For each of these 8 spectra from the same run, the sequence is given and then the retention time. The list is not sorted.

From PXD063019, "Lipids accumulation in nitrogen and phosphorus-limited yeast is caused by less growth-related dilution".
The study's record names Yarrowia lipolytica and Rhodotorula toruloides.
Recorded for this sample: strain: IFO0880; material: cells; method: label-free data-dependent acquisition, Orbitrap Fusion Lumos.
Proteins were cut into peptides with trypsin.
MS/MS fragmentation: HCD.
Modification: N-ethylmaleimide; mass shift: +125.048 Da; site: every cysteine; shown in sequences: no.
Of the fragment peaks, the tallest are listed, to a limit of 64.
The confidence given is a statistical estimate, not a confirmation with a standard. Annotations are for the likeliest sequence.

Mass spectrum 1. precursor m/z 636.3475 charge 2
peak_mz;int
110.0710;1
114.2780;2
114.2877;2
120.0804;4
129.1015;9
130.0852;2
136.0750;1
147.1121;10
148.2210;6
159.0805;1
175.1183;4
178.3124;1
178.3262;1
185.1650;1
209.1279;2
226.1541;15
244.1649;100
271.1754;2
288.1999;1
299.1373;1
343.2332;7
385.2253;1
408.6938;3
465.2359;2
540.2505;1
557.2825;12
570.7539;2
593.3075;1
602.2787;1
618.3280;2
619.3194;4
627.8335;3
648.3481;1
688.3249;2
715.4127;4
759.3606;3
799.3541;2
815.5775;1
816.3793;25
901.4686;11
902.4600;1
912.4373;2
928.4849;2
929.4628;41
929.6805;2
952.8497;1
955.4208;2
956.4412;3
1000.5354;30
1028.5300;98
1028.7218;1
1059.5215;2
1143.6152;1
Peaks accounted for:
  147.11 y1
  244.16 y2
  343.23 y3
  715.41 y7
  557.28 b4
  688.32 b5
  759.36 b6
  816.38 b7
  408.69 b7^2
  929.46 b8
  465.24 b8^2
  1028.53 b9
  129.10 y1-H2O
  130.09 y1-NH3
  226.15 y2-H2O
  540.25 b4-NH3
  799.35 b7-NH3
  912.44 b8-NH3
  901.47 a8
  1000.54 a9
  627.83 parent-NH3^2
Likeliest peptide: RVWDMAGIVPK (prob. 99%)
RT (min): 59.8

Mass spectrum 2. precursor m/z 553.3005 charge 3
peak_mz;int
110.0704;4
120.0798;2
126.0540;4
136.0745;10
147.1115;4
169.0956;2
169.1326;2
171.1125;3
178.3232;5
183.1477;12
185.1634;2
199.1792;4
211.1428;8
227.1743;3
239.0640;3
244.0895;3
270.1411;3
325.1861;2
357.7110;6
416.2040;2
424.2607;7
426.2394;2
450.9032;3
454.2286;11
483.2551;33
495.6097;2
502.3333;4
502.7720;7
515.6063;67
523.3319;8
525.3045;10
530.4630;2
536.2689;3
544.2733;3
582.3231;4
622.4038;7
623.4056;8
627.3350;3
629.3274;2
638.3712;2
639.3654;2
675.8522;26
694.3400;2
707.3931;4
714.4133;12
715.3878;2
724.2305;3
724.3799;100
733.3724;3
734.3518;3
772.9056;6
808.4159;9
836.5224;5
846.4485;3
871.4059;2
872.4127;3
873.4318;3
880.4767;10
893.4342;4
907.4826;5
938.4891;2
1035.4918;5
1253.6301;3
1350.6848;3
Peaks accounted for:
  502.33 y4
  714.41 y6
  357.71 y6^2
  426.24 y7^2
  938.49 y8
  1253.63 y11
  627.34 y11^2
  1350.68 y12
  675.85 y12^2
  450.90 y12^3
  724.38 y13^2
  483.26 y13^3
  772.91 y14^2
  515.61 y14^3
  211.14 b2
  183.15 a2
  110.07 immonium H
Likeliest peptide: IPPPSEVSHPDLLTR (prob. 99%)
RT (min): 50.9

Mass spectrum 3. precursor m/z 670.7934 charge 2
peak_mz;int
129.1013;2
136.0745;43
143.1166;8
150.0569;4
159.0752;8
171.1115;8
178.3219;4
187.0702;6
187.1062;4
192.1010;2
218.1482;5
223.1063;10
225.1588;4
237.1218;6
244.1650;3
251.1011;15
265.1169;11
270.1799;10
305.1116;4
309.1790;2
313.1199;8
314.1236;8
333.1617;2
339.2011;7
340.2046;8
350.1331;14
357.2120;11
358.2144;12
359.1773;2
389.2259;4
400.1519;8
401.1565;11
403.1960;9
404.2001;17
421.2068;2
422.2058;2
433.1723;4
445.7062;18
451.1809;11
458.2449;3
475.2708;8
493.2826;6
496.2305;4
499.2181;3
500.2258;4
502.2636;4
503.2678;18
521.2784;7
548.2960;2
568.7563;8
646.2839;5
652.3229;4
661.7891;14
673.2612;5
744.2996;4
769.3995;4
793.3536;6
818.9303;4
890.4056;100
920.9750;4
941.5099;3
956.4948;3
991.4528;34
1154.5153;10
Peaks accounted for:
  218.15 y2
  646.28 y5
  793.35 y6
  890.41 y7
  445.71 y7^2
  991.45 y8
  496.23 y8^2
  1154.52 y9
  187.07 b2
  350.13 b3
  451.18 b4
  129.10 y1-H2O
  568.76 y9-H2O^2
  433.17 b4-H2O
  159.08 a2
  661.79 parent-H2O^2
  237.12 internal YT-CO
  265.12 internal YT
  673.26 internal PFCAE
  744.30 internal PFCAEA
  136.07 immonium Y
Likeliest peptide: DAYTPFCAEAK (prob. 99%)
RT (min): 59.0

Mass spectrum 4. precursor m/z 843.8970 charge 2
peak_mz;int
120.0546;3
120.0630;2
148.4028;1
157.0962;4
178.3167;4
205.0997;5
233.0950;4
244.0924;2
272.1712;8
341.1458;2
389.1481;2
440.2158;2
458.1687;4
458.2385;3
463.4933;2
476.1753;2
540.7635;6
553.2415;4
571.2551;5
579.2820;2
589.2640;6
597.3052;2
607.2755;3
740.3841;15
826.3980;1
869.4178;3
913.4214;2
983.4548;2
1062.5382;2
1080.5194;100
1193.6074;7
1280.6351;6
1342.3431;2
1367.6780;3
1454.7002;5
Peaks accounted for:
  272.17 y2
  740.38 y6
  869.42 y7
  1080.52 y9
  540.76 y9^2
  1193.61 y10
  597.31 y10^2
  1280.64 y11
  1367.68 y12
  1454.70 y13
  233.10 b2
  607.28 b6
  389.15 b4-H2O
  476.18 b5-H2O
  589.26 b6-H2O
  205.10 a2
  579.28 a6
  244.09 internal NE
  341.15 internal PNE
Likeliest peptide: TMSSSLPNEPNAWPR (prob. 99%)
RT (min): 54.3

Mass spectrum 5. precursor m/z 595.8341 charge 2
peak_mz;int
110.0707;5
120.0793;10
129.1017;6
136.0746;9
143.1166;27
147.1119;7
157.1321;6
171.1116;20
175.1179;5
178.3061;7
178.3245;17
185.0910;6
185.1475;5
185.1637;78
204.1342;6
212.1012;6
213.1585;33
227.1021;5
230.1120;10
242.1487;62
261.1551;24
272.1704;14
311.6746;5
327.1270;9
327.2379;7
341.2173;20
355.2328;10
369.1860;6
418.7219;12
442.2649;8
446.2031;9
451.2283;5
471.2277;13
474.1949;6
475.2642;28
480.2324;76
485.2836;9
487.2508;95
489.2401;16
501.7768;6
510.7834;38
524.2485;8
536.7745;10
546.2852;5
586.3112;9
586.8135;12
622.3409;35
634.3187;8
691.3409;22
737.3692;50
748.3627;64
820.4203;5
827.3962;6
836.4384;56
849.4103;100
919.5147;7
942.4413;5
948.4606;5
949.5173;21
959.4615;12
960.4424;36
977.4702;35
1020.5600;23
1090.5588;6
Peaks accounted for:
  175.12 y1
  272.17 y2
  485.28 y4
  622.34 y5
  311.67 y5^2
  737.37 y6
  369.19 y6^2
  836.44 y7
  418.72 y7^2
  949.52 y8
  475.26 y8^2
  1020.56 y9
  510.78 y9^2
  171.11 b2
  242.15 b3
  355.23 b4
  820.42 b8
  501.78 y9-H2O^2
  143.12 a2
  327.24 a4
  110.07 immonium H
Likeliest peptide: GIALVDHNVPR (prob. 99%)
Probable second peptide in the scan: VLQTGGFPEGGK (2+, m/z 595.31): y1 147.11, y2 204.13, b2 213.16, y3 261.16, b3 341.22, b4 442.26, y5 487.25, y6 634.32, y7 691.34, y8 748.36, y9 849.41, y10 977.47, y11 1090.56
RT (min): 40.6

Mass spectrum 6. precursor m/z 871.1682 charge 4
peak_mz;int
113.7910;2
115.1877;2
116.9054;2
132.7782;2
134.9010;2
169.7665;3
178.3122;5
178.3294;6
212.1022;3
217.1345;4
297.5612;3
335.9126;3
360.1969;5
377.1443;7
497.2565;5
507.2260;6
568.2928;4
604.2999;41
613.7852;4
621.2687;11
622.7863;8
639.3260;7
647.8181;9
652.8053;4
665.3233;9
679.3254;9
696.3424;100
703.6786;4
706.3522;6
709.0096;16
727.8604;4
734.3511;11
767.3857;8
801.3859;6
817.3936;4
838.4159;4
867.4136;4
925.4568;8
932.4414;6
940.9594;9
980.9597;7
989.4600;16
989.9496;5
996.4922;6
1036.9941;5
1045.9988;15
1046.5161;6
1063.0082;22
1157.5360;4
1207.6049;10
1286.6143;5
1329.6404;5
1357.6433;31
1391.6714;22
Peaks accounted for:
  360.20 y4
  497.26 y5
  568.29 y6
  639.33 y7
  767.39 y8
  838.42 y9
  925.46 y10
  996.49 y11
  1207.60 y13
  604.30 y13^2
  647.82 y14^2
  1391.67 y15
  696.34 y15^2
  867.41 y18^2
  940.96 y19^2
  1063.01 y21^2
  709.01 y21^3
  817.39 b7
  1157.54 b10
  622.79 b11^2
  1357.64 b12
  679.33 b12^2
  727.86 b13^2
  801.39 b14^2
  932.44 b16^2
  989.46 b17^2
  1046.00 b18^2
  613.79 b11-H2O^2
  980.96 b17-NH3^2
  1036.99 b18-H2O^2
  212.10 internal PN
  377.14 internal FDN
  507.23 internal PFFD
  621.27 internal PFFDN
  734.35 internal PFFDNI
Likeliest peptide: APNSQYRPQDSLPFFDNIPSPNASAQAAHGAGR (prob. 99%)
RT (min): 70.2

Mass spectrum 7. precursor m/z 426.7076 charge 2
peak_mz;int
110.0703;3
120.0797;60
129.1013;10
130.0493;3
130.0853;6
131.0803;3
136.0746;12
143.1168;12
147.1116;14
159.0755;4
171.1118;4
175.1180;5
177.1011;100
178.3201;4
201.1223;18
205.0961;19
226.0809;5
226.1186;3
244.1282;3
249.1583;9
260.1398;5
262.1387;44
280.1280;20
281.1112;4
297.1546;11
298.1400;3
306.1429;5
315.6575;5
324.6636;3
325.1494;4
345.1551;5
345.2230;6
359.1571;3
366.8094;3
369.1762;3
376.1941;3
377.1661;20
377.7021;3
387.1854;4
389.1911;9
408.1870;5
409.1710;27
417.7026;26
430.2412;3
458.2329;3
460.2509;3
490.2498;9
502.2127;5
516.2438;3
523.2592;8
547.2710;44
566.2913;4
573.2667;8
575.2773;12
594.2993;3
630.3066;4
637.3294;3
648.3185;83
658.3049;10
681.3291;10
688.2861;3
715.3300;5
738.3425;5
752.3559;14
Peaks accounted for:
  147.11 y1
  262.14 y2
  377.17 y3
  490.25 y4
  547.27 y5
  648.32 y6
  324.66 y6^2
  205.10 b2
  306.14 b3
  129.10 y1-H2O
  130.09 y1-NH3
  244.13 y2-H2O
  359.16 y3-H2O
  630.31 y6-H2O
  315.66 y6-H2O^2
  389.19 y7-H2O^2
  345.16 b4-H2O
  458.23 b5-H2O
  573.27 b6-H2O
  688.29 b7-H2O
  177.10 a2
  417.70 parent-H2O^2
  131.08 internal TG-CO
  143.12 internal GI-CO
  159.08 internal TG
  171.11 internal GI
  387.19 internal TGID
  120.08 immonium F
Likeliest peptide: GFTGIDDK (prob. 99%)
RT (min): 32.5

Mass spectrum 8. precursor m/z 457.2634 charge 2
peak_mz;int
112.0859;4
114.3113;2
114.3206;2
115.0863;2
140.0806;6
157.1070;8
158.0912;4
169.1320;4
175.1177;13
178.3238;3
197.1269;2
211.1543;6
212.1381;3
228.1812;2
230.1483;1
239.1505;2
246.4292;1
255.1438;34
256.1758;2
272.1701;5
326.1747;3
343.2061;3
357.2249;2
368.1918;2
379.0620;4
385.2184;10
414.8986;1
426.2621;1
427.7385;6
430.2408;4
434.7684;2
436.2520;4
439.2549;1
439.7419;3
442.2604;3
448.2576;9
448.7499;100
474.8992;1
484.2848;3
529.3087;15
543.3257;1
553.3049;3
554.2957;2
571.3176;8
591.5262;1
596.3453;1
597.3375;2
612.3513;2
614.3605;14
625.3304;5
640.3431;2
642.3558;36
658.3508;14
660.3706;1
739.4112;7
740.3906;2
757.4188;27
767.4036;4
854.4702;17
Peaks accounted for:
  175.12 y1
  272.17 y2
  343.21 y3
  430.24 y4
  529.31 y5
  658.35 y6
  757.42 y7
  256.18 b2
  385.22 b3
  484.28 b4
  571.32 b5
  642.36 b6
  739.41 b7
  157.11 y1-H2O
  158.09 y1-NH3
  255.14 y2-NH3
  640.34 y6-H2O
  740.39 y7-NH3
  239.15 b2-NH3
  368.19 b3-NH3
  553.30 b5-H2O
  554.30 b5-NH3
  625.33 b6-NH3
  228.18 a2
  357.22 a3
  543.33 a5
  614.36 a6
  448.26 parent-H2O^2
  448.75 parent-NH3^2
  112.09 immonium R-NH3
Likeliest peptide: RVEVSAPR (prob. 99%)
RT (min): 19.2